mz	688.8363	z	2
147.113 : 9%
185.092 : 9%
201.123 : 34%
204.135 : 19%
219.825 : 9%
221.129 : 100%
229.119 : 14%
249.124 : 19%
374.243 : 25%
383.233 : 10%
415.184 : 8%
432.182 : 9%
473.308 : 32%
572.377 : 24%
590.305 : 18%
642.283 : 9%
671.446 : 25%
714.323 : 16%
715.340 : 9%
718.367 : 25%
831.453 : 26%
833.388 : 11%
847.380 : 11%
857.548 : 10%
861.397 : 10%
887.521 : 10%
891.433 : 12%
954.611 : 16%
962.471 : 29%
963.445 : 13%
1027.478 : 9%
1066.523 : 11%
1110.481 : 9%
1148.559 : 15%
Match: DLGEMLQTWGAR (prob. 90%)
Molecular formula: C59H93N17O19S | Share of listed intensity explained: 23% | Backbone bonds with an ion: 5 of 11 | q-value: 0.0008 | Precursor neutral mass: 1375.658 Da | Order not shown by the fragments: D1-L2, G3-E4, T8-R12
Fragment annotation: 201.123 (a2) | 229.119 (b2) | 415.184 (b4) | 590.305 (y5) | 718.367 (y6) | 831.453 (y7) | 1148.559 (y10)
Probably mixed in: TFYGLHQDFPSVVVVGLGK, 3+, precursor 688.37. Ions: 147.113 (y1) | 204.135 (y2) | 249.124 (b2) | 374.243 (y4) | 473.308 (y5) | 572.377 (y6) | 671.446 (y7) | 857.548 (y9)

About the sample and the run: Species: Mus musculus. The digesting enzyme was trypsin. Instrument = Orbitrap Exploris 480; fragmentation = HCD.